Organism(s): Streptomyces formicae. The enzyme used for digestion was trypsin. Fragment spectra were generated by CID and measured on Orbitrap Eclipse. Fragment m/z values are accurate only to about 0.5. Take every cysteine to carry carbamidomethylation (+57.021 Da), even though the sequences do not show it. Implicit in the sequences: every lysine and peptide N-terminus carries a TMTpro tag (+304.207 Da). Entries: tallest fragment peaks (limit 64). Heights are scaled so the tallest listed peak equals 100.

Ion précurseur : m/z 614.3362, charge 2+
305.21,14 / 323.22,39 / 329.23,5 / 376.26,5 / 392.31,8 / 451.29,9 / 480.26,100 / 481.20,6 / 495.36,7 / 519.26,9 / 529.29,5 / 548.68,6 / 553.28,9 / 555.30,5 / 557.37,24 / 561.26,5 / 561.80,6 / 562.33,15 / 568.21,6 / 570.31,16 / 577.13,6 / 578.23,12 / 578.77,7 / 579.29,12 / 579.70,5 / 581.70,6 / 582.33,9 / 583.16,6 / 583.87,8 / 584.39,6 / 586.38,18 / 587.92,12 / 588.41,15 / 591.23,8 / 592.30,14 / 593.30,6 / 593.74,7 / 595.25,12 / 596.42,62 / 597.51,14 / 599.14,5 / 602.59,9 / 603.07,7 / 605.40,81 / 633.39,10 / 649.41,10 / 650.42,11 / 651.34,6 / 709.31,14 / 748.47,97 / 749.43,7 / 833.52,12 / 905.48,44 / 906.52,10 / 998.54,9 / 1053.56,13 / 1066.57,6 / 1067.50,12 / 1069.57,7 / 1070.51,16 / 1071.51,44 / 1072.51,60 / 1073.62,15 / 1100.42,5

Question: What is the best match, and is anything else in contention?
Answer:
1. SVAADGTFR [high]

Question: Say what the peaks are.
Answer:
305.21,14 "y2-NH3" / 323.22,39 "unknown" / 329.23,5 "unknown" / 376.26,5 "unknown" / 392.31,8 "b1" / 451.29,9 "unknown" / 480.26,100 "y4" / 481.20,6 "y4 isotope" / 495.36,7 "unknown" / 519.26,9 "unknown" / 529.29,5 "unknown" / 548.68,6 "unknown" / 553.28,9 "unknown" / 555.30,5 "unknown" / 557.37,24 "unknown" / 561.26,5 "unknown" / 561.80,6 "unknown" / 562.33,15 "b3" / 568.21,6 "unknown" / 570.31,16 "unknown" / 577.13,6 "unknown" / 578.23,12 "y5-NH3" / 578.77,7 "unknown" / 579.29,12 "unknown" / 579.70,5 "unknown" / 581.70,6 "unknown" / 582.33,9 "unknown" / 583.16,6 "unknown" / 583.87,8 "unknown" / 584.39,6 "unknown" / 586.38,18 "unknown" / 587.92,12 "unknown" / 588.41,15 "unknown" / 591.23,8 "unknown" / 592.30,14 "unknown" / 593.30,6 "unknown" / 593.74,7 "unknown" / 595.25,12 "y5" / 596.42,62 "unknown" / 597.51,14 "unknown" / 599.14,5 "unknown" / 602.59,9 "unknown" / 603.07,7 "unknown" / 605.40,81 "precursor-H2O++" / 633.39,10 "b4" / 649.41,10 "unknown" / 650.42,11 "unknown" / 651.34,6 "unknown" / 709.31,14 "unknown" / 748.47,97 "b5" / 749.43,7 "b5 isotope" / 833.52,12 "unknown" / 905.48,44 "unknown" / 906.52,10 "b7" / 998.54,9 "unknown" / 1053.56,13 "b8" / 1066.57,6 "unknown" / 1067.50,12 "unknown" / 1069.57,7 "unknown" / 1070.51,16 "unknown" / 1071.51,44 "unknown" / 1072.51,60 "unknown" / 1073.62,15 "unknown" / 1100.42,5 "unknown"

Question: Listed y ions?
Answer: y4 and y5.

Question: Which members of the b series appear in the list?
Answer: b1, b3, b4, b5, b7 and b8.

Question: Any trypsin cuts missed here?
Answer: It has none.

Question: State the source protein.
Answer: Ig-like domain repeat protein (KY5_5117, A0A291QFC0), residues 555 to 563.